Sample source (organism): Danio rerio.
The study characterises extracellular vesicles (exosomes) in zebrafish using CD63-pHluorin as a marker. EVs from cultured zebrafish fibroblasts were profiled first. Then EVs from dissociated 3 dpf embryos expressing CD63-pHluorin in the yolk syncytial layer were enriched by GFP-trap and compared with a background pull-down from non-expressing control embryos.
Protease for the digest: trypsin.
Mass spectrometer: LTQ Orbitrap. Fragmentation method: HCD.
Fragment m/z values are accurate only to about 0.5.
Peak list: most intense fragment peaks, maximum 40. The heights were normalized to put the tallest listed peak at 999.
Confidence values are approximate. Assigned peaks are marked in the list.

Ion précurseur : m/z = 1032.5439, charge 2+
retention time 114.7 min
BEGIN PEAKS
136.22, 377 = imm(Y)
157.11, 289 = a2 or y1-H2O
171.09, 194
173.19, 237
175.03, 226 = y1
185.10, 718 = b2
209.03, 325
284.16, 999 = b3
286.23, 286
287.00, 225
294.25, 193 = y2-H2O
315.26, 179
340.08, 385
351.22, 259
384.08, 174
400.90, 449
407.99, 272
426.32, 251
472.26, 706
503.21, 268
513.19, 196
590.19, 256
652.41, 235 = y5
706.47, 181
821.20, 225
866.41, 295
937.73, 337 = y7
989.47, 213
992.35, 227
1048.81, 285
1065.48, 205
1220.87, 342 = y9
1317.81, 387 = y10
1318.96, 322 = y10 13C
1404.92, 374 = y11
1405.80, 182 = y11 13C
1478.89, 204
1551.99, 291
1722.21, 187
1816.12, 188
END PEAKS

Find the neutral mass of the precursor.
That works out to 2063.073 Da: (m/z − 1.00728) × 2.

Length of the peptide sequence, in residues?
The peptide has 17 residues.

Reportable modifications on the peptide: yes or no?
Yes, the following: acetylation on the N-terminus.

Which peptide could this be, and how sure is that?
(+42.01)-AAVVNYSPPWWVNLLHR (0.99)

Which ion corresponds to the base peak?
The peak at m/z 284.16 is the ion b3, which here means the first 3 residues (AAV), charge 1+.